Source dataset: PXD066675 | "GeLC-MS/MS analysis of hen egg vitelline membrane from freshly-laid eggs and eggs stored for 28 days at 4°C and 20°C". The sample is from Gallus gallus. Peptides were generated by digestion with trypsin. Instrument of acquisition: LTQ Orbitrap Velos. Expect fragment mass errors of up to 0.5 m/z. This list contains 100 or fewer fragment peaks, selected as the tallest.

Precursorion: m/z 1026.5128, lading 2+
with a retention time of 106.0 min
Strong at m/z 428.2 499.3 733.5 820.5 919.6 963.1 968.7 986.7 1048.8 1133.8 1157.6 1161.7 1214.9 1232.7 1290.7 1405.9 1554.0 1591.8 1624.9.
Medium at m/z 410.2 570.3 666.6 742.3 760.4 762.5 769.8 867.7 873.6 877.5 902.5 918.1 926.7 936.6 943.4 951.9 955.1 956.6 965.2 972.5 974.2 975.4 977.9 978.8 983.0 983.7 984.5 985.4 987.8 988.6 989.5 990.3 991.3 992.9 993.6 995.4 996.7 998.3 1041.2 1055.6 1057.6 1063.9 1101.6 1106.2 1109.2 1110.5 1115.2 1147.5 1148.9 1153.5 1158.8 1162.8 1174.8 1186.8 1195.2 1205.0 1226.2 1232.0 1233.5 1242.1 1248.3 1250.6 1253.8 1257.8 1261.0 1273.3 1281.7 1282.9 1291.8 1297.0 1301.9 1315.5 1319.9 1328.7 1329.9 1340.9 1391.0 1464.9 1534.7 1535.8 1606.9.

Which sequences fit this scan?
1) ISFLGEDELEVSYAAPSPK | almost certain, 99%

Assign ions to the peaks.
y4	428.2
y5	499.3
y6	570.3
y7	733.5
b7	762.5
y8	820.5
b8-H2O	873.6
y9-NH3	902.5
y9	919.6
y17^2+	926.7
b9-H2O	986.7
b9-H2O iso1	987.8
y10	1048.8
b10	1133.8
y11	1161.7
y11 iso1	1162.8
b11	1232.7
y12	1290.7
y12 iso1	1291.8
b12	1319.9
y13	1405.9
b13-H2O	1464.9
y14	1534.7
b14	1554.0
y15	1591.8
b15-H2O	1606.9
b15	1624.9